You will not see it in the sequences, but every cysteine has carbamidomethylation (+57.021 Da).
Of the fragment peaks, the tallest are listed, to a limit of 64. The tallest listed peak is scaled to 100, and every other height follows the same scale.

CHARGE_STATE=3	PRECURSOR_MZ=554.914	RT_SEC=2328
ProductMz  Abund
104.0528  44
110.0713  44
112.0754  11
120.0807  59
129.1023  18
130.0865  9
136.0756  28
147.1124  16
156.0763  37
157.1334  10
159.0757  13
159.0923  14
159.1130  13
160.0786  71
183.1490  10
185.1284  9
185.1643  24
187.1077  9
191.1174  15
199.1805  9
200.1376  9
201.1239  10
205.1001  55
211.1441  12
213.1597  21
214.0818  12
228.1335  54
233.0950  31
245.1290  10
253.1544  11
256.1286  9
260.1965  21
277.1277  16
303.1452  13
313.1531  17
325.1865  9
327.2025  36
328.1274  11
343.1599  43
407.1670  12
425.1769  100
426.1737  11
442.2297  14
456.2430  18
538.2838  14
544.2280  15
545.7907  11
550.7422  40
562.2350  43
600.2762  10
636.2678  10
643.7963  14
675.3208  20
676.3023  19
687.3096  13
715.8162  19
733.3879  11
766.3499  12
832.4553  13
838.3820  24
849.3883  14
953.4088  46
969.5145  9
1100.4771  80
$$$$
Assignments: 104.0528 -> imm. M; 110.0713 -> imm. H; 120.0807 -> imm. F; 136.0756 -> imm. Y; 156.0763 -> y1; 159.0757 -> internal TG; 159.1130 -> internal SV-CO; 187.1077 -> internal SV; 205.1001 -> a2; 233.0950 -> b2; 328.1274 -> y3; 407.1670 -> y4-H2O; 425.1769 -> y4; 426.1737 -> y4 isotope; 544.2280 -> y5-H2O; 550.7422 -> y9²⁺; 562.2350 -> y5; 600.2762 -> y10²⁺; 643.7963 -> y11²⁺; 675.3208 -> y6; 687.3096 -> y12²⁺; 715.8162 -> y13²⁺; 766.3499 -> y14²⁺; 838.3820 -> y7; 953.4088 -> y8; 1100.4771 -> y9
Call: MTGSSVFDYIHPGDH
P(correct): 0.99
Bond coverage: 13 of 14

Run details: The sample: run type: standard; material: synthetic tryptic peptide pool. The measurements used Orbitrap Fusion ETD as the mass spectrometer and HCD for fragmentation. The peptides are synthetic standards.